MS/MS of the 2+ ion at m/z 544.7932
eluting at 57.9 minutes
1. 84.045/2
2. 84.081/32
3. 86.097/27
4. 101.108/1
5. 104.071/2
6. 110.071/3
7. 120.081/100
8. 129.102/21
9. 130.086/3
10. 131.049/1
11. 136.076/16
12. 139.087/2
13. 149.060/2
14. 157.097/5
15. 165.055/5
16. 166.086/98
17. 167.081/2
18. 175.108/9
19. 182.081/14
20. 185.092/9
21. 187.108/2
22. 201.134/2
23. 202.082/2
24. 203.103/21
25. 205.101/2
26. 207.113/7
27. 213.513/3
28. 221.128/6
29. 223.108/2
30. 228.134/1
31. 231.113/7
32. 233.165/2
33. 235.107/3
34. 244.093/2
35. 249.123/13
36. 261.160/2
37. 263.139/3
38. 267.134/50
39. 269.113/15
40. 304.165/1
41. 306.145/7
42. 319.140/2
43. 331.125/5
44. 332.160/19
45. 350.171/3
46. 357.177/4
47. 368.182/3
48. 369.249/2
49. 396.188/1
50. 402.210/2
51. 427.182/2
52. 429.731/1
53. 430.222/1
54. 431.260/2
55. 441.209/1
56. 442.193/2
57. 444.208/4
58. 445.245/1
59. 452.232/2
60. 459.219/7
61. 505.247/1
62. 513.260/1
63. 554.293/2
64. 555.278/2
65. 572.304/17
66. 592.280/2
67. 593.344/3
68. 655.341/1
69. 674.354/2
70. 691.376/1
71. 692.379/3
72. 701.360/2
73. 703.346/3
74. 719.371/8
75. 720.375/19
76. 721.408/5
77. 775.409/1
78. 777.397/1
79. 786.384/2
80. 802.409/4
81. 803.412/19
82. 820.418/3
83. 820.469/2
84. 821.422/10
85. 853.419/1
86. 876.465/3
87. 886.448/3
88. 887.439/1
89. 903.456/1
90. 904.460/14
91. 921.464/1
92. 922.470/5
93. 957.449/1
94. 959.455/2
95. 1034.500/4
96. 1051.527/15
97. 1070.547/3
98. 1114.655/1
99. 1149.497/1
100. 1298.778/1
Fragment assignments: 182.081 y1; 269.113 y2; 368.182 y3; 593.344 b5; 721.408 b6; 820.469 b7; 350.171 y3-H2O; 84.045 immonium Q-NH3; 84.081 immonium K-NH3; 86.097 immonium L/I; 101.108 immonium K; 120.081 immonium F; 136.076 immonium Y
Peptide: FGKFIQVSY, probability 99%
Theoretical neutral mass: 1087.5702 Da
Mass error: +1.5 ppm
Explained intensity: 30%
Protein: Unconventional myosin-IXb (MYO9B, Q13459)
Protein positions: 296-304
Taxon: Homo sapiens
Observed mass: 1087.572 Da
Order taken from the database: F1-I5
Probably co-isolated: KSNELFTTF, 2+, precursor 543.78. Ions: 166.086 y1; 267.134 y2; 459.219 b4; 572.304 b5; 719.371 b6; 820.418 b7; 921.464 b8

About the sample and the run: Species listed for the study: Homo sapiens and Human immunodeficiency virus 1. The study examines how HLA-C*12:02-restricted CD8+ T cells select an HIV-1 Pol escape mutant (PolV472A) and how KIR2DL2+ NK cells recognise cells infected with it. HLA class I immunopeptidomes were profiled from CD4.221-C*12:02 cells infected with wild-type NL4-3 or the PolV472A mutant virus, each sample split into odd and even HPLC fraction pools. No protease was used to prepare these peptides. The mass spectrometer used for acquisition was Q Exactive HF.